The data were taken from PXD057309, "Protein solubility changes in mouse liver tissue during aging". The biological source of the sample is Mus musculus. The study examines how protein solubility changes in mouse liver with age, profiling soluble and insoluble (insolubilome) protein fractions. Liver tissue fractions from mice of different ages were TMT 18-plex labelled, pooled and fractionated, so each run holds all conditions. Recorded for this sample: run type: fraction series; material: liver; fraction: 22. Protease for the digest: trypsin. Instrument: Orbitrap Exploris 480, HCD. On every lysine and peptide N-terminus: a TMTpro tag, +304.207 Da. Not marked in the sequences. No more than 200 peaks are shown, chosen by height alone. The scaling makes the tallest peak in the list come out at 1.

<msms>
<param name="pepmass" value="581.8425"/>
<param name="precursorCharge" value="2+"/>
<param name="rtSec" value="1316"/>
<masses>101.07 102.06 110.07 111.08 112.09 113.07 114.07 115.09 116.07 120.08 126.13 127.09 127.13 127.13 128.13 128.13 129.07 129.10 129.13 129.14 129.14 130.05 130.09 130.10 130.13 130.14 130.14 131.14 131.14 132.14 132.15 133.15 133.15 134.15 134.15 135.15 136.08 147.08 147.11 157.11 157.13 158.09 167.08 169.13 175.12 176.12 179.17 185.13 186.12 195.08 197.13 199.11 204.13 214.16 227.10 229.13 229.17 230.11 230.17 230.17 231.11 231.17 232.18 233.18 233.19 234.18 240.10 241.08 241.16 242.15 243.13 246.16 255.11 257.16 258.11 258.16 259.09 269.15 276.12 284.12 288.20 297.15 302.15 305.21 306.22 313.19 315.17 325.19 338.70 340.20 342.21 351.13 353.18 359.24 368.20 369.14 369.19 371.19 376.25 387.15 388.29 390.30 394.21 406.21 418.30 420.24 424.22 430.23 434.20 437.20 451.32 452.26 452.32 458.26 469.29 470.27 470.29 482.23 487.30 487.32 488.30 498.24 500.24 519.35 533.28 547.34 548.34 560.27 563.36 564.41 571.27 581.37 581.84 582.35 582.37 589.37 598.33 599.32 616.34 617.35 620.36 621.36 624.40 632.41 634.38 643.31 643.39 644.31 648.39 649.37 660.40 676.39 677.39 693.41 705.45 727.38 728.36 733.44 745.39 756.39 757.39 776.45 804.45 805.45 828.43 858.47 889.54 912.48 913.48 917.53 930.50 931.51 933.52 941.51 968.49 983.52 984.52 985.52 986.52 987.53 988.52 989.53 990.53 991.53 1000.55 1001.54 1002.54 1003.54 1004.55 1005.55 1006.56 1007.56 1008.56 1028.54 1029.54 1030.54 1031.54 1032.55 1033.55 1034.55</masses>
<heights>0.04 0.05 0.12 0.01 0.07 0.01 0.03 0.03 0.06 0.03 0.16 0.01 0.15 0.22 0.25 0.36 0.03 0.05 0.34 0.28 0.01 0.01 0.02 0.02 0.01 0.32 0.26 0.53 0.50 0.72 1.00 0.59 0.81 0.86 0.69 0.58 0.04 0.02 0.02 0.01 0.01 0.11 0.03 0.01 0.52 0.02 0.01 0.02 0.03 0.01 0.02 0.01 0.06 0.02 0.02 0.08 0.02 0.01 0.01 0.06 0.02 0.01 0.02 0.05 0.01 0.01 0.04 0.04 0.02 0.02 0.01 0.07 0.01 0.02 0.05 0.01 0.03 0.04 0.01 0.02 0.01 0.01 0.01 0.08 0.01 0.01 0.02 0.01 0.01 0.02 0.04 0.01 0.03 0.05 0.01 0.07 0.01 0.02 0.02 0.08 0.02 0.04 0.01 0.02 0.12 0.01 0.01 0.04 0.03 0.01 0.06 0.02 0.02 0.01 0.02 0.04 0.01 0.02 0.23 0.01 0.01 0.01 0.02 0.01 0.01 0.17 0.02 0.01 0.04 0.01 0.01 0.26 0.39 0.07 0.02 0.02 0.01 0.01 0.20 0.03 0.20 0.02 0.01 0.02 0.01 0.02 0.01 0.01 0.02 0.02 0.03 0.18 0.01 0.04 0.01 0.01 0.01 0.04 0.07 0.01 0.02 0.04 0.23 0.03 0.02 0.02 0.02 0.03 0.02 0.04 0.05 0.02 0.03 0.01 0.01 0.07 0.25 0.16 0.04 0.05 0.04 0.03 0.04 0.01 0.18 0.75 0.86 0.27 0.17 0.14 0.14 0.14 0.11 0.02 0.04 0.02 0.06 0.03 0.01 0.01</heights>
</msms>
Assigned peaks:
mz,ion
175.12,y1+
246.16,y2+
359.24,y3+
487.30,y4+
616.34,y5+
745.39,y6+
418.30,b1+
547.34,b2+
676.39,b3+
804.45,b4+
917.53,b5+
157.11,y1-H2O+
158.09,y1-NH3+
229.13,y2-NH3+
342.21,y3-NH3+
469.29,y4-H2O+
470.27,y4-NH3+
598.33,y5-H2O+
599.32,y5-NH3+
727.38,y6-H2O+
728.36,y6-NH3+
390.30,a1+
519.35,a2+
648.39,a3+
776.45,a4+
889.54,a5+
581.84,prec++
313.19,QLA internal
353.18,EQL-H2O internal
369.14,EEQ-H2O internal
371.19,EQL internal
387.15,EEQ internal
500.24,EEQL internal
101.07,imm(Q)
102.06,imm(E)
112.09,imm(R-NH3)
305.21,intact tag
126.13,reporter
127.13,reporter
127.13,reporter
128.13,reporter
128.13,reporter
129.13,reporter
129.14,reporter
129.14,reporter
130.13,reporter
130.14,reporter
130.14,reporter
131.14,reporter
131.14,reporter
132.14,reporter
132.15,reporter
133.15,reporter
133.15,reporter
134.15,reporter
134.15,reporter
135.15,reporter
176.12,y1+ M+1
306.22,intact tag M+1
470.29,y4-H2O+ M+1
488.30,y4+ M+1
548.34,b2+ M+1
582.35,prec++ M+1
617.35,y5+ M+1
677.39,b3+ M+1
805.45,b4+ M+1
Call: LEEQLAR
Estimated confidence: very high, 99%
Not ruled out: n/a
PTMs: only the fixed ones
Formula: C44[13C]7H88N12[15N]2O16
Monoisotopic mass: 1161.6678 Da
Precursor error: +2.3 ppm
Matched intensity: 65%
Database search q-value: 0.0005
Observed mass: 1161.670 Da
Stretches of unproven order: none